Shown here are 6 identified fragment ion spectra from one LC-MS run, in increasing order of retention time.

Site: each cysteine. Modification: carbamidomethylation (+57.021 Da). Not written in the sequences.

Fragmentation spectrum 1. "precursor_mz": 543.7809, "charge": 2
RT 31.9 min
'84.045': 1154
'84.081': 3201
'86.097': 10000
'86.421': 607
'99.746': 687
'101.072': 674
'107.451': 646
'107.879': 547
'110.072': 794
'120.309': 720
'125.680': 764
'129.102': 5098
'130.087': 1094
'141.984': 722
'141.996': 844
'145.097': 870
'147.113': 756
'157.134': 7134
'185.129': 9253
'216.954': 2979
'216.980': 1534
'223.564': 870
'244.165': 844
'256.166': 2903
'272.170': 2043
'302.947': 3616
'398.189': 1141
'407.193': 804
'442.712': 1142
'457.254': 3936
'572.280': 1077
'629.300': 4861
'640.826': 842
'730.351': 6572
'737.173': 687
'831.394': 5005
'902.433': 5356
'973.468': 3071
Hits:
1. IAATTGN(deam)GQPR 0.98
PTMs: deamidation on N7
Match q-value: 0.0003
Protein's organism: Homo sapiens
Peaks accounted for:
  86.097 immonium L/I
  185.129 b2
  157.134 a2
  730.351 y7
  902.433 y9
  831.394 y8
  629.300 y6
  457.254 y4
  973.468 y10
  256.166 b3
  272.170 y2
  84.045 immonium Q-NH3
  442.712 y9-H2O++
  572.280 y5
  407.193 y8-H2O++
  101.072 immonium Q

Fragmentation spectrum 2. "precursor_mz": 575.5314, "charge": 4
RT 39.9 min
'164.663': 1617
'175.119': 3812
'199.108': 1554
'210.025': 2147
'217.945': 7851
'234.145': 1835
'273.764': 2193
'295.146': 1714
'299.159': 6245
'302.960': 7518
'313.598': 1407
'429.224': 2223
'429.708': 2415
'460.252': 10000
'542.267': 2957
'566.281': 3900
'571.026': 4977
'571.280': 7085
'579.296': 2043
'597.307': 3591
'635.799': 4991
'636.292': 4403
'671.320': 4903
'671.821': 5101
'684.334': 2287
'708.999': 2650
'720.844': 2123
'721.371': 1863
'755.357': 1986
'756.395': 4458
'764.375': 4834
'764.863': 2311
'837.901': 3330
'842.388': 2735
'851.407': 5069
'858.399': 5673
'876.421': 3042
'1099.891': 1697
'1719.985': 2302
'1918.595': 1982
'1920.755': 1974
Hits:
1. QRPSEERICNAVSSSHGLDR as its M+1 isotope 0.90
PTMs: only the fixed ones
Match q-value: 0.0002
Protein's organism: Homo sapiens
Peaks accounted for:
  460.252 y4
  571.280 parent-NH3++++ M+1
  299.159 y5++
  858.399 y8
  671.821 b11++ M+1
  851.407 b15++
  635.799 b10++
  571.026 parent-NH3++++
  671.320 b11++
  764.375 b13++
  175.119 y1
  597.307 y5
  842.388 b15-H2O++
  429.708 y8++
  684.334 y6
  720.844 b12++
  579.296 y5-H2O
  755.357 b13-H2O++
  295.146 b7+++

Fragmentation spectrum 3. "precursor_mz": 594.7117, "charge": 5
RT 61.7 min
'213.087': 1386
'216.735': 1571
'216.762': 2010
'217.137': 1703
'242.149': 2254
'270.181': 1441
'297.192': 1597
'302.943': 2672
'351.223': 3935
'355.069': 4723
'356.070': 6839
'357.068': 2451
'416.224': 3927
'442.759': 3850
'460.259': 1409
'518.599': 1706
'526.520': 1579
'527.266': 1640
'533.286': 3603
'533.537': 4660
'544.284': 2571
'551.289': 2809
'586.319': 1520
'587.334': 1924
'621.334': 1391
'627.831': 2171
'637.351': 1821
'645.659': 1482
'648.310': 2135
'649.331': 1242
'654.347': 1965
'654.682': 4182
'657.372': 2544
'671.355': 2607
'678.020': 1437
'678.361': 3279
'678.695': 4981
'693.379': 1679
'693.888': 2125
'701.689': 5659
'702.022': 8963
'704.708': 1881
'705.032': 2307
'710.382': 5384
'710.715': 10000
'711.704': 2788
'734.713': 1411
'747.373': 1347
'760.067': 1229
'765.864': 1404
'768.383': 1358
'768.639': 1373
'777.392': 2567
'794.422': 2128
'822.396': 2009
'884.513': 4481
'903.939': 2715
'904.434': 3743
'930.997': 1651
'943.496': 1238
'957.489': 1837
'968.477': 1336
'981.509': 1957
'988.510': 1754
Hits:
1. LQPHNLADVLTVNPDSPASDPTVFHKR as its M+1 isotope 0.85
2. anything else 0.15
PTMs: none
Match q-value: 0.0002
Protein's organism: Homo sapiens
Peaks accounted for:
  884.513 y7
  442.759 y7++
  671.355 y12++
  777.392 y14++
  242.149 b2
  627.831 y11++
  981.509 y8-H2O
  587.334 y4
  988.510 b9
  518.599 y14+++
  768.383 y14-H2O++

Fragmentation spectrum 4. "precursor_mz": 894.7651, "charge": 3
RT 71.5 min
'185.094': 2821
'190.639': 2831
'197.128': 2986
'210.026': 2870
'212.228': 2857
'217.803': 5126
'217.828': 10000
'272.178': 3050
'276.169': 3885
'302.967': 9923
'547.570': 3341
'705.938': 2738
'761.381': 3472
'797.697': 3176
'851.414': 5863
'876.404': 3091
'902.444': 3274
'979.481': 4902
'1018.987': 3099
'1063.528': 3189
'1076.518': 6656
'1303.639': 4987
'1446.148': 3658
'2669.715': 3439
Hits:
1. TEWLDSFTGNVQNSLLDEEKAER as its M+1 isotope 0.90
PTMs: none
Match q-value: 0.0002
Protein's organism: Homo sapiens
Peaks accounted for:
  1076.518 y19++
  851.414 y15++
  1303.639 y11
  761.381 y6
  1018.987 y18++
  876.404 y7

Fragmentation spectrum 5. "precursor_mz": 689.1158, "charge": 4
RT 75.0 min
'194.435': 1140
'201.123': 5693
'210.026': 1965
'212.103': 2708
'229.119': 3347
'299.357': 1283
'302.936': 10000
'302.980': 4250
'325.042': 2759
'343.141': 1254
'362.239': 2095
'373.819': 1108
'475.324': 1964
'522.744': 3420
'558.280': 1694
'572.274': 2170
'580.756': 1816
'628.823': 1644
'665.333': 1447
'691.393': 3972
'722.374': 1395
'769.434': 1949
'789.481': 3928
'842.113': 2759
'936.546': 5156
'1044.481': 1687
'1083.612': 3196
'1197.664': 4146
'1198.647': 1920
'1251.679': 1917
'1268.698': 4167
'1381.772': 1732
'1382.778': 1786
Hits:
1. IDPNMKAGATSEGVLANFFNSLLSKK as its M+1 isotope 0.90
PTMs: none
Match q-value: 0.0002
Protein's organism: Homo sapiens
Peaks accounted for:
  201.123 a2
  936.546 y8
  1268.698 y11
  1197.664 y10
  691.393 y12++
  789.481 y7
  229.119 b2
  1083.612 y9
  842.113 y24+++
  212.103 int PN
  362.239 y3
  475.324 y4
  769.434 y14++
  1251.679 y11-NH3
  1382.778 y12 M+1
  1381.772 y12
  343.141 int PNM

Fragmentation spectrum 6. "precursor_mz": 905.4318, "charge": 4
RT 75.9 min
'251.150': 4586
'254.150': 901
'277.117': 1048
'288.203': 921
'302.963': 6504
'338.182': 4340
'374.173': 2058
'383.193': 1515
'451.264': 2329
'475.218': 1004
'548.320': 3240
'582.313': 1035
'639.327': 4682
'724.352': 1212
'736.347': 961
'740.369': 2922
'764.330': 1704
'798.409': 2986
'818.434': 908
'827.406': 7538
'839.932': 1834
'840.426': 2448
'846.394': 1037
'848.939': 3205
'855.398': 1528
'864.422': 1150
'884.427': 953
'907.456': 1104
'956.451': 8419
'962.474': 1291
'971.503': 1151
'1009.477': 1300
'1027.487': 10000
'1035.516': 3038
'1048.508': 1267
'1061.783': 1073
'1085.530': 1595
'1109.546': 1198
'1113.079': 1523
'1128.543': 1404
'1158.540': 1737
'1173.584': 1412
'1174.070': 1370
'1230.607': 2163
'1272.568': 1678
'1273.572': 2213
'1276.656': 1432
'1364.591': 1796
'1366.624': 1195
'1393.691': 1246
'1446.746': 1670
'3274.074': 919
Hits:
1. IHSPIPDMSKFATGITPFEFENMAESTGMYLR as its M+1 isotope 0.95
PTMs: none
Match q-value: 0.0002
Protein's organism: Homo sapiens
Peaks accounted for:
  1027.487 y9
  956.451 y8
  827.406 y7
  639.327 y5
  251.150 b2
  338.182 b3
  548.320 b5
  848.939 b16++
  1035.516 b19++
  798.409 b15++
  740.369 y6
  840.426 b16-NH3++
  451.264 y3
  1273.572 y11 M+1
  1230.607 b22++
  374.173 int PFE
  839.932 b16-H2O++
  1158.540 y10
  1272.568 y11
  1173.584 b21++
  1009.477 y9-H2O
  962.474 b18-NH3++
  864.422 b23+++
  277.117 int FE
  582.313 y4
  475.218 int TPFE
  288.203 y2

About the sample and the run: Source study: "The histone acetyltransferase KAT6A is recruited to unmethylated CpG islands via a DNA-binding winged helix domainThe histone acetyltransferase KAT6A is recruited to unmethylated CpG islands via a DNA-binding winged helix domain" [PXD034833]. This sample is of Homo sapiens origin. Sample conditions: strain: HEK293; material: cells; extract: FLAG immunoprecipitation. The protease used was trypsin. MS/MS on Q Exactive HF, fragmentation by HCD.